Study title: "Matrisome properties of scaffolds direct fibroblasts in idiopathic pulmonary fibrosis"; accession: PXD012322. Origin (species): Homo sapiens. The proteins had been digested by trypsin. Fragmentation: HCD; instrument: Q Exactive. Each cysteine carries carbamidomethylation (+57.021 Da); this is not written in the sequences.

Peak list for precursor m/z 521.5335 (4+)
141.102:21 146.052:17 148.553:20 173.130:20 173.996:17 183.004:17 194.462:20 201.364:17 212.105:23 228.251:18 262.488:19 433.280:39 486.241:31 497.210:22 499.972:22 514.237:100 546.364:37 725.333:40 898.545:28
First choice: GRDQGPNVCALQQILGTKK (60%) or another sequence or form (40%)
Measured neutral mass: 2082.105 Da
Fragment ions: [(212.105, "internal-PN"), (433.280, "y4"), (486.241, "a5"), (497.210, "b5-NH3"), (514.237, "b5"), (546.364, "y5"), (725.333, "b7"), (898.545, "y8-NH3")]